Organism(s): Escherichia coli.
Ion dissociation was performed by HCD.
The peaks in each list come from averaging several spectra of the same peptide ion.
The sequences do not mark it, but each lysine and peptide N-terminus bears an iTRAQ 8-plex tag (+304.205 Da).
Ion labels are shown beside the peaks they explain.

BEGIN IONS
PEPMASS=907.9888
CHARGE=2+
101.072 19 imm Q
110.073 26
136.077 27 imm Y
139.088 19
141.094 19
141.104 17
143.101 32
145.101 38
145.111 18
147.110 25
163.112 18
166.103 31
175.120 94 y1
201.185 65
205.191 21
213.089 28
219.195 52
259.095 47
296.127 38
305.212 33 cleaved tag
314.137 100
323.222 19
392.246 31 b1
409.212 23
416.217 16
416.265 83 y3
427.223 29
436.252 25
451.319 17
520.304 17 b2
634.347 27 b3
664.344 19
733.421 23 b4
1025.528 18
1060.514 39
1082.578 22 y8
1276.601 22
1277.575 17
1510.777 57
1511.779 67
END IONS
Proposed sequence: SQNVYQFIDLQR
Probability correct: 0.99
Modifications: only the fixed ones
Calculated monoisotopic mass: 1813.9630 Da
Bond coverage: 6 of 11
Order taken from the database: Y5-D9, L10-Q11